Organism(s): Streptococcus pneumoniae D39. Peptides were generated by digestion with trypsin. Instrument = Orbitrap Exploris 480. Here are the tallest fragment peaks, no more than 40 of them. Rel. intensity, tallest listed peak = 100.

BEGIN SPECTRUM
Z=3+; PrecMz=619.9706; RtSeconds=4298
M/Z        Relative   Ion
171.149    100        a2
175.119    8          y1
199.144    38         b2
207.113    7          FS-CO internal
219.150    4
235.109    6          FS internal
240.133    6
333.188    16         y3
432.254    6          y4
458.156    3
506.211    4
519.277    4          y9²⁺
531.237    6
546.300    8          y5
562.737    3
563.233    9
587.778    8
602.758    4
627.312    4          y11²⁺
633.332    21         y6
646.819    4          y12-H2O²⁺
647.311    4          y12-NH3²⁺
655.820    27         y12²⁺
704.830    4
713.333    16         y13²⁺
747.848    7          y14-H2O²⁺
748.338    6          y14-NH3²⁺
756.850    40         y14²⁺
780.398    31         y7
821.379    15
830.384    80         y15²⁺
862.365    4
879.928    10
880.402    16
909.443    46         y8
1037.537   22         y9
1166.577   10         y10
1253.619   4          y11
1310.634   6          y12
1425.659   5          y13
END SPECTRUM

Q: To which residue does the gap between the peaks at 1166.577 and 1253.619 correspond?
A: They sit 87.042 apart, and that matches serine (S) (residue mass 87.032).

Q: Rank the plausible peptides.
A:
- VVFSDGSEKEFSNVGTR (very strong, 99%)

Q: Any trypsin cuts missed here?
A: Yes, 1; the enzyme did not cut after K9.

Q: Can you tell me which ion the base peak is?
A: That peak, m/z 171.149, is a2: the first 2 residues (VV), charge 1+, minus CO.

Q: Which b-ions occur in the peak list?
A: b2.

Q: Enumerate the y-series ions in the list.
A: y1, y3, y4, y5, y6, y7, y8, y9, y10, y11, y12, y13, y14 and y15.